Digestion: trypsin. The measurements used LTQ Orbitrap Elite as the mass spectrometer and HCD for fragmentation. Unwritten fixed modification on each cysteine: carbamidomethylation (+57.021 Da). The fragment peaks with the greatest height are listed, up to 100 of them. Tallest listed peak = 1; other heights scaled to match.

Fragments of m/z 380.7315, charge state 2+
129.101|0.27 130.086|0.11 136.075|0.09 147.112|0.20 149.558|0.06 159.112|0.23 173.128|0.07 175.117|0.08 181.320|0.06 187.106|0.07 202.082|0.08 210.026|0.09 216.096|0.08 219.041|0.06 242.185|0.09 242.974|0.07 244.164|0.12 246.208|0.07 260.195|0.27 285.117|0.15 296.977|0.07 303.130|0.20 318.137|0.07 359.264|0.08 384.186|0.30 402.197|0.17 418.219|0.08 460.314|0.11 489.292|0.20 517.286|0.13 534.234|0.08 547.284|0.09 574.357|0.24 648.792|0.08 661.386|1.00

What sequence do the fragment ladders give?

For the precursor at m/z 380.7315 in charge state 2+, the neutral mass is 759.448 Da.

y series from the C-terminal end, starting value H2O + H+ (19.018):
y1 147.112: +128.094 = K
y2 260.195: +113.083 = L/I
y3 359.264: +99.069 = V
y4 460.314: +101.050 = T
y5 574.357: +114.043 = N
y6 661.386: +87.029 = S
Last y ion to MH+: 99.07 = V

b series | from N-terminus | start H+ (1.007):
b? 187.106: +186.099 = possibly W, or S + V (order not shown)
b? 402.197: +215.091 = possibly N + T, or Q + S (order not shown)
Step from the final b ion to the whole peptide (MH+ - H2O): 340.25 = a gap that this step does not resolve

Record: peptide VSNTVLK, matched; mass 759.449 Da, calculated. The masses do not tell L from I, so that choice is not read from the ladders.

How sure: almost certain
Ions assigned:
147.11	y1
260.20	y2
359.26	y3
460.31	y4
574.36	y5
661.39	y6
187.11	b2
402.20	b4
129.10	y1-H2O
130.09	y1-NH3
242.19	y2-H2O
384.19	b4-H2O
159.11	a2
202.08	internal SN
216.10	internal NT
285.12	internal SNT-H2O
303.13	internal SNT